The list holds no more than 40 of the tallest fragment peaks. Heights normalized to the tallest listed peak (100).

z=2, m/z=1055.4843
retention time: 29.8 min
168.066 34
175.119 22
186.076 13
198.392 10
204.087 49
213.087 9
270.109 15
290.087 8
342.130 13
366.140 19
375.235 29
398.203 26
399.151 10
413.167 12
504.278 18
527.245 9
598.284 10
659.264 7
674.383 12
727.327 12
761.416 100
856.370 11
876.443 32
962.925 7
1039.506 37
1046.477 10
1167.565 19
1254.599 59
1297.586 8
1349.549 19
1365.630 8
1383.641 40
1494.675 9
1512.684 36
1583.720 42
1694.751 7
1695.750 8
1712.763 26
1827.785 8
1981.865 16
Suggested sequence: KGPDEAEESQYDSGIESLR
ID confidence: firm, 99%
Mods: none
Elemental formula: C87H136N24O37
Monoisotopic mass: 2108.9498 Da
Precursor mass error: +2.0 ppm
Matched intensity: 82%
Bonds covered: 16 of 18
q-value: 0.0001
Protein: NF-kappa-B inhibitor epsilon (NFKBIE, O00221)
Position in protein: 145-163
Measured neutral mass: 2108.954 Da
Stretches of unproven order: G14-I15, S17-L18
Marked peaks:
168.066 34 "n/a"
175.119 22 "y1"
186.076 13 "n/a"
198.392 10 "n/a"
204.087 49 "n/a"
213.087 9 "PD internal"
270.109 15 "GPD internal"
290.087 8 "n/a"
342.130 13 "PDE internal"
366.140 19 "n/a"
375.235 29 "y3"
398.203 26 "b4"
399.151 10 "GPDE internal"
413.167 12 "PDEA internal"
504.278 18 "y4"
527.245 9 "b5"
598.284 10 "b6"
659.264 7 "n/a"
674.383 12 "y6"
727.327 12 "b7"
761.416 100 "y7"
856.370 11 "b8"
876.443 32 "y8"
962.925 7 "y17^2"
1039.506 37 "y9"
1046.477 10 "precursor-18^2"
1167.565 19 "y10"
1254.599 59 "y11"
1297.586 8 "n/a"
1349.549 19 "b12"
1365.630 8 "y12-18"
1383.641 40 "y12"
1494.675 9 "y13-18"
1512.684 36 "y13"
1583.720 42 "y14"
1694.751 7 "y15-18"
1695.750 8 "y15-17"
1712.763 26 "y15"
1827.785 8 "y16"
1981.865 16 "y18"

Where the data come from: Sample origin: Homo sapiens. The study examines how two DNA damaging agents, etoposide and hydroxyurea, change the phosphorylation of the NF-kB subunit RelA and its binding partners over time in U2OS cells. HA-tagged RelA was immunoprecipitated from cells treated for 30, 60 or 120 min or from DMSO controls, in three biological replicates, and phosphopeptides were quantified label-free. Sample conditions: strain: U2OS expressing HA-RelA; material: HA-RelA immunoprecipitate from cell lysate; genotype: stable HA-RelA expression; extract: TiO2 phosphopeptide enrichment; medium: DMEM with 10% fetal bovine serum. The proteins were cleaved with trypsin. The peptide ions were fragmented by CID; the mass spectrometer was Q Exactive HF.